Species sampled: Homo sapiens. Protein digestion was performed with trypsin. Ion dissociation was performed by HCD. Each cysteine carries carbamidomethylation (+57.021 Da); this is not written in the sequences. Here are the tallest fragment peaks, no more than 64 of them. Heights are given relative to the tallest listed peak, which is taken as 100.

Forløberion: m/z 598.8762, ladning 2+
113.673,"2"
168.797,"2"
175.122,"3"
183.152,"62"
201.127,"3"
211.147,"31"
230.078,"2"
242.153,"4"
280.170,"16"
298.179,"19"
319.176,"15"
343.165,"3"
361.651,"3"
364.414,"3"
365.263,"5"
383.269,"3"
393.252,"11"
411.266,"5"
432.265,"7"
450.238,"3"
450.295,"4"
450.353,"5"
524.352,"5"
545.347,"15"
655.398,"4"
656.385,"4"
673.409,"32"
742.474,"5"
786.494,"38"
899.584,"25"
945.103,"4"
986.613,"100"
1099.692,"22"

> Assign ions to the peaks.
175.12: y1 | 319.18: y3 | 432.27: y4 | 545.35: y5 | 673.41: y6 | 786.49: y7 | 899.58: y8 | 450.30: y8++ | 986.61: y9 | 1099.69: y10 | 211.15: b2 | 298.18: b3 | 411.27: b4 | 524.35: b5 | 655.40: y6-H2O | 656.39: y6-NH3 | 280.17: b3-H2O | 393.25: b4-H2O | 183.15: a2 | 383.27: a4 | 201.13: LS internal | 242.15: LQ internal

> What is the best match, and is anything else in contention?
PLSLLQLLGSR (very high, 99%)